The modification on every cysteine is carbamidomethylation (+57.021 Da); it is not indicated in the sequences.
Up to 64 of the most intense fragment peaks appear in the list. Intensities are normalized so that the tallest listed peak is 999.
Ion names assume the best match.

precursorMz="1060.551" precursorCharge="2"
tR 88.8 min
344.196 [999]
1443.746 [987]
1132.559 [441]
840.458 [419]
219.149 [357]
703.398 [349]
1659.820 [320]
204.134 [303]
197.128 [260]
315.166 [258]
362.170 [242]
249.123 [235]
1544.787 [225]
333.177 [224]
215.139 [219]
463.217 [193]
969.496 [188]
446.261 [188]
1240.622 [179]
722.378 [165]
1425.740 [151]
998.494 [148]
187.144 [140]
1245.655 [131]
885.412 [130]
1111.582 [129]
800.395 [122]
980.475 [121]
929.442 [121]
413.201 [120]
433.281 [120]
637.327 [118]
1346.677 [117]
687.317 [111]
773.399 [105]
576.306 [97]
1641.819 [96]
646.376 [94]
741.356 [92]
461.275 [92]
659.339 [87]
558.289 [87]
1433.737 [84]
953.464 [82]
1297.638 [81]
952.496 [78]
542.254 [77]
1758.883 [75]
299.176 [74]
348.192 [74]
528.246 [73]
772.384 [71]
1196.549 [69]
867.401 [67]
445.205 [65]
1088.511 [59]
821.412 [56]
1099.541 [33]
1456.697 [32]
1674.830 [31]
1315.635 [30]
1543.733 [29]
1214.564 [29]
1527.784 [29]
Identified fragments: 187.14 a2 | 197.13 b2-H2O | 204.13 y2 | 215.14 b2 | 249.12 int. TF | 315.17 y3-H2O | 333.18 y3 | 344.20 b3-H2O | 348.19 int. TFV | 362.17 int. FVD | 413.20 int. VDTP | 433.28 a4 | 446.26 y4 | 461.28 b4 | 463.22 int. TFVD | 558.29 b5-H2O | 576.31 b5 | 646.38 y6 | 659.34 b6-H2O | 703.40 y7 | 722.38 y13++ | 741.36 int. PTIYEH | 821.41 y15-H2O++ | 840.46 y8 | 969.50 y9 | 1132.56 y10 | 1245.66 y11 | 1425.74 y13-H2O | 1443.75 y13 | 1456.70 b13-H2O | 1543.73 b14-H2O | 1544.79 y14 | 1641.82 y15-H2O | 1659.82 y15 | 1674.83 b15 | 1758.88 y16
First choice: LTFVDTPTIYEHGSIIEGK
Match confidence: very strong, 99%
Mods: none
Elemental formula: C97H150N22O31
Backbone bonds with an ion: 14 of 18
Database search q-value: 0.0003
Protein: Alpha-2-macroglobulin isoform X1 (LOC106612536, A0ABM3FAW8)
Species: Salmo salar

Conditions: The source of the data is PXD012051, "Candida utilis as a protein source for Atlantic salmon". Sample origin: Salmo salar. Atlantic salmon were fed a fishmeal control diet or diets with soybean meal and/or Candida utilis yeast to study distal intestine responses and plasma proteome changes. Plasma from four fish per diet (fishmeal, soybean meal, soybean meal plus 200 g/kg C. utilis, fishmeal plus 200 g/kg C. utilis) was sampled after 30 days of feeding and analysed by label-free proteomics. Sample details: material: blood plasma. Digestion: trypsin. Spectrometer: Q Exactive.